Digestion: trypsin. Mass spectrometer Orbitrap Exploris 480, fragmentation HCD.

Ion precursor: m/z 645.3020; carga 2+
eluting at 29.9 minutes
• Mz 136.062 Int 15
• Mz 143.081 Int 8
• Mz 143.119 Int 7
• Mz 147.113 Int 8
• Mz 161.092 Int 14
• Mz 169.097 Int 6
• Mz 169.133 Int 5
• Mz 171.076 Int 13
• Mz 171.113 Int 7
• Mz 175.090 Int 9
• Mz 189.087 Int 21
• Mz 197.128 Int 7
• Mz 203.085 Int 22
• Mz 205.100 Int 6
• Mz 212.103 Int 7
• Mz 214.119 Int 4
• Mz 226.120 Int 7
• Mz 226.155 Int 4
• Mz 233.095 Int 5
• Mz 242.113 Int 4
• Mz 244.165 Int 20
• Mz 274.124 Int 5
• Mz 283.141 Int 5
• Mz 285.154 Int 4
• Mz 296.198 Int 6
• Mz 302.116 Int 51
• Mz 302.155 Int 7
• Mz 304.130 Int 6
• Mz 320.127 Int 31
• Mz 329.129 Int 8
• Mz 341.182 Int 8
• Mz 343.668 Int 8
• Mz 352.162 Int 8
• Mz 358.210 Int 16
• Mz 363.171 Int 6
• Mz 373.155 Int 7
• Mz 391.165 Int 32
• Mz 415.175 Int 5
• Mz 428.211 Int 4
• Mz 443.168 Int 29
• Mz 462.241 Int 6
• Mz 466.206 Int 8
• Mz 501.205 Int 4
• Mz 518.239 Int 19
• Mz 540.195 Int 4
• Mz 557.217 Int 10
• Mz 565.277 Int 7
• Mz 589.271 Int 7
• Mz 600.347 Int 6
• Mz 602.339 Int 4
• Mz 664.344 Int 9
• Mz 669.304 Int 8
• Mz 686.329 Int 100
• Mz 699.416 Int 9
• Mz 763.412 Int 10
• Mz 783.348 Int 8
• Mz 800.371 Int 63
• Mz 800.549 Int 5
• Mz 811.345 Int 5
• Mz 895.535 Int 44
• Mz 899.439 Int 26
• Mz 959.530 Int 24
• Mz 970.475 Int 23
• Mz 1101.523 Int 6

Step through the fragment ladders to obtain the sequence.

The precursor has m/z 645.3020 and charge 2+, which gives a neutral mass of 1288.589 Da.

y ladder from the C-terminus, baseline water + proton = 19.018:
y1 147.113: +128.095 = K
y2 244.165: +97.052 = P
y3 358.210: +114.045 = N
y4 518.239: +160.029 = C(+57.02)
y5 589.271: +71.032 = A
y6 686.329: +97.058 = P
y7 800.371: +114.042 = N
y8 899.439: +99.068 = V
y9 970.475: +71.036 = A
y10 1101.523: +131.048 = M
Difference between MH+ and the last y ion: 188.07 = possibly G + M, or S + T (order not shown)

The b series is read from the N-terminus and starts from a proton (1.007):
b2 189.087: +188.080 = possibly G + M, or S + T (order not shown)
b3 320.127: +131.040 = M
b4 391.165: +71.038 = A

Together the steps give [gap 188.080]MAVNPAC[+57.0215]NPK, with each open stretch written as its mass.

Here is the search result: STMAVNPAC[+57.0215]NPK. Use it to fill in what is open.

188.080 Da is ST, whose residues add up to 188.080.
Total: 1288.590 Da calculated, 1288.589 Da from the precursor.

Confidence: 99%
Marked peaks: 147.113 -> y1, 244.165 -> y2, 358.210 -> y3, 518.239 -> y4, 589.271 -> y5, 686.329 -> y6, 343.668 -> y6++, 800.371 -> y7, 899.439 -> y8, 970.475 -> y9, 1101.523 -> y10, 189.087 -> b2, 320.127 -> b3, 391.165 -> b4, 226.155 -> y2-H2O, 341.182 -> y3-NH3, 669.304 -> y6-NH3, 783.348 -> y7-NH3, 171.076 -> b2-H2O, 302.116 -> b3-H2O, 373.155 -> b4-H2O, 161.092 -> a2, 363.171 -> a4, 143.119 -> AV-CO internal, 169.097 -> PA internal, 171.113 -> AV internal, 175.090 -> MA-CO internal, 203.085 -> MA internal, 205.100 -> TM-CO internal, 212.103 -> NP internal, 214.119 -> VN internal, 233.095 -> TM internal, 283.141 -> NPA internal, 285.154 -> AVN internal, 302.155 -> MAV internal, 304.130 -> TMA internal, 329.129 -> PAC[+57.0215] internal, 443.168 -> NPAC[+57.0215] internal